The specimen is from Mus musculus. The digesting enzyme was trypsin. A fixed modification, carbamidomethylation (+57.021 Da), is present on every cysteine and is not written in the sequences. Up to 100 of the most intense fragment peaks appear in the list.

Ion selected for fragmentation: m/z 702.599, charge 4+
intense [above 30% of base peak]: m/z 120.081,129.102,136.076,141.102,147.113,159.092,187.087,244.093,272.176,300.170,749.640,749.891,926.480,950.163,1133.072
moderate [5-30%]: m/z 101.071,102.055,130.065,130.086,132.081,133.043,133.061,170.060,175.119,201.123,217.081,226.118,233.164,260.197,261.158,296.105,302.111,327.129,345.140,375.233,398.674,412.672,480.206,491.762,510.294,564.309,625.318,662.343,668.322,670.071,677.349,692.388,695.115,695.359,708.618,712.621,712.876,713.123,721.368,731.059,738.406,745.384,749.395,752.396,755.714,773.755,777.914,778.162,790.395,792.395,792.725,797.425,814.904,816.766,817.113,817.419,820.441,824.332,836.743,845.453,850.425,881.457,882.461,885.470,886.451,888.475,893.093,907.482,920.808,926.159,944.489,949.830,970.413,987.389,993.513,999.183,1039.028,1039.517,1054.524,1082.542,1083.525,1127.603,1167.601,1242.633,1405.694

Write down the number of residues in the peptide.
It contains 23 residues.

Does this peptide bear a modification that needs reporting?
No modification to report.

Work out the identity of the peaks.
147.113  y1 +K
260.197  y2 +I
510.294  y4 +SY
625.318  y5 +D
738.406  y6 +L
885.470  y7 +F
1127.603  y9 +KN
564.309  y9(2+)
1242.633  y10 +D
1405.694  y11 +Y
881.457  y14(2+) +KEV
1039.028  y17(2+) +SEV
1082.542  y18(2+) +S
1133.072  y19(2+) +T
755.714  y19(3+)
836.743  y21(3+) +DQ
300.170  b2 +LW
129.102  y1-H2O
130.086  y1-NH3
721.368  y6-NH3
1083.525  b18-NH3(2+)
272.176  a2
327.129  int DQT-H2O
345.140  int DQT
101.071  imm. Q
102.055  imm. E
120.081  imm. F
136.076  imm. Y
159.092  imm. W

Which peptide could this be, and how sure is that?
LWDQTSSEVKEVYDKNFLDSYIK
Probability correct: 99%

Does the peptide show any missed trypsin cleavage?
The count is 2, after K10 and K15.

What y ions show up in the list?
y1, y2, y4, y5, y6, y7, y9, y10, y11, y14, y17, y18, y19 and y21.